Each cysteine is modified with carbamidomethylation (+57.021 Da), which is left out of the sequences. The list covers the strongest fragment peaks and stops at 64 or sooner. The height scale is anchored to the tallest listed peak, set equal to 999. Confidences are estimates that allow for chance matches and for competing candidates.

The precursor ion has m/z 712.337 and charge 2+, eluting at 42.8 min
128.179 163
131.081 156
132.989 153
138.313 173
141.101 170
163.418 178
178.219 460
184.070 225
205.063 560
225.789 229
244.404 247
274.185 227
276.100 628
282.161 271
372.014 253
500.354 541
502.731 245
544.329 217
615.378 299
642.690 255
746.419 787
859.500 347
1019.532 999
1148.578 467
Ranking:
- M(ox)GAECIMDLLAR(me2) (confidence 0.85)
Modified residues: oxidation on M1 and dimethylation on R12
Molecular formula: C58H102N16O19S3
Theoretical neutral mass: 1422.6669 Da
Bond coverage: 8 of 11
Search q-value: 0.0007
Organism: Flavobacterium johnsoniae
Observed mass: 1422.659 Da
Order not fixed by the main ion series: M1-G2, A11-R12
Peak annotations:
mz,ion
274.185,y2
500.354,y4
615.378,y5
746.419,y6
859.500,y7
1019.532,y8
1148.578,y9
205.063,b2
276.100,b3

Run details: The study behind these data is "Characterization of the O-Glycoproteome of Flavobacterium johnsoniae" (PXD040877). The sample material stems from Flavobacterium johnsoniae UW101. Experimental condition: strain: UW101; material: soluble fraction; extract: SDS-PAGE gel bands, trypsin digest. Peptides were generated by digestion with trypsin. Which instrument? Orbitrap Fusion Lumos.